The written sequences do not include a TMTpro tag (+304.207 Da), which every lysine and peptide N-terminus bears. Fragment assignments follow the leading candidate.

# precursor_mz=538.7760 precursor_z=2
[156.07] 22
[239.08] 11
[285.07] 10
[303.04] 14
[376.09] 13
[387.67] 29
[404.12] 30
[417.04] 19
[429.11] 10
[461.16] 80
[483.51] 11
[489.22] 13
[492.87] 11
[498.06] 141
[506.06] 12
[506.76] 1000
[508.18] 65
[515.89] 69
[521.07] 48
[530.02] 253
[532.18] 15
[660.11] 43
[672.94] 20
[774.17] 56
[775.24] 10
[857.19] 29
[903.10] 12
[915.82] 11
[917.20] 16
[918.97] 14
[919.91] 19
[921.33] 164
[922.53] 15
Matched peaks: [(156.07, "y1"), (672.94, "y6"), (404.12, "b1"), (461.16, "b2"), (660.11, "b4"), (774.17, "b5"), (921.33, "b6"), (775.24, "b5 isotope")]
Possible peptides:
  VGAQNM(ox)H (prob. 99%)
Modifications: oxidation on M6; Error: -2.9 ppm; Backbone bonds with an ion: 5 of 6; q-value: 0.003; Measured neutral mass: 1075.537 Da; Residues whose order the peaks leave open: A3-Q4

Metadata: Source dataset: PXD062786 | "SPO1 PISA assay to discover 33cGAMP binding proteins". The sample is from Bacillus phage SPO1. Sample conditions: material: phage-infected cell lysate; extract: soluble protein after heat treatment (PISA); multiplexed conditions: buffer control, 3′3′-cGAMP 200 µM, 3′3′-cGG 200 µM; heat gradient 48–58 °C. Cleavage enzyme: trypsin. Note that the data were acquired on Orbitrap Eclipse with CID fragmentation. Fragment tolerance: 0.5 m/z.